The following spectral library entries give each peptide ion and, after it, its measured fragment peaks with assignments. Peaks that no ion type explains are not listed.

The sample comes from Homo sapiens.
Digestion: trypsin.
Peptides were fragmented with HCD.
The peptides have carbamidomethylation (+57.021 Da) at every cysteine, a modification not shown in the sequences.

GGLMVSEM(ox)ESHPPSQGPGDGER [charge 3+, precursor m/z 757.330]
104.053 : 0.13 imm(M)
175.119 : 0.26 y1
228.134 : 0.87 b3
331.180 : 0.09 a4
335.150 : 0.10 y7-H2O^2
359.175 : 0.39 b4
361.183 : 0.28 y3
430.248 : 0.17 a5
458.244 : 0.13 b5
548.755 : 0.25 y11^2
617.284 : 0.09 y12^2
687.306 : 0.14 y7
725.322 : 0.10 y14^2
798.842 : 0.15 y15^2
863.360 : 0.18 y16^2
874.876 : 0.40 y17-CH4SO^2
906.877 : 1.00 y17^2
924.413 : 0.26 y18-CH4SO^2
956.412 : 0.58 y18^2
1021.928 : 0.13 y19^2
1096.503 : 0.62 y11
Assignment confidence: near certain, 99%

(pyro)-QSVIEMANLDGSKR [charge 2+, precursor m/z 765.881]
112.087 : 0.11 imm(R-NH3)
158.092 : 0.15 y1-NH3
175.119 : 0.97 y1
280.129 : 0.16 b3-H2O
298.138 : 0.15 b3
383.229 : 0.40 a4
411.224 : 0.26 b4
430.244 : 0.16 y4-NH3
447.267 : 1.00 y4
562.293 : 0.15 y5
789.415 : 0.16 y7
860.459 : 0.29 y8
991.500 : 0.17 y9
Assignment confidence: near certain, 99%

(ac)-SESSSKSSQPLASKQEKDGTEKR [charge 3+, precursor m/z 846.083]
175.119 : 0.65 y1
216.134 : 0.30 internal SK
241.082 : 0.34 b2-H2O
303.214 : 0.95 y2
328.114 : 0.20 b3-H2O
346.124 : 0.20 b3
415.146 : 0.35 b4-H2O
502.178 : 0.25 b5-H2O
590.326 : 0.81 y5
653.342 : 0.24 y11^2
705.353 : 0.21 y6
760.060 : 0.46 y21^3
793.929 : 0.49 y14^2
833.448 : 0.20 y7
840.086 : 1.00 parent-H2O^3
901.475 : 0.28 y16^2
916.454 : 0.19 b17^2
944.990 : 0.77 y17^2
950.406 : 0.28 b9
962.490 : 0.21 y8
973.968 : 0.39 b18^2
1009.039 : 0.22 y18^2
1052.555 : 0.23 y19^2
1090.550 : 0.24 y9
1117.527 : 0.30 b21^2
Assignment confidence: very likely, 90%

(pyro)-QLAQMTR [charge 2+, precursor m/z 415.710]
175.119 : 0.17 y1
197.128 : 0.26 a2
200.103 : 0.27 internal AQ
225.123 : 0.09 b2
259.130 : 0.12 y4-H2O^2
268.136 : 0.09 y4^2
268.165 : 0.10 a3
276.166 : 0.38 y2
295.141 : 0.22 y5-NH3^2
296.161 : 0.16 b3
303.654 : 0.11 y5^2
313.187 : 0.14 internal LAQ
389.195 : 0.03 y3-H2O
396.224 : 0.03 a4
406.707 : 0.03 parent-H2O^2
407.206 : 1.00 y3
424.218 : 0.15 b4
517.257 : 0.02 y4-H2O
518.239 : 0.25 y4-NH3
535.265 : 0.40 y4
555.259 : 0.03 b5
589.274 : 0.13 y5-NH3
606.302 : 0.23 y5
Assignment confidence: very likely, 90%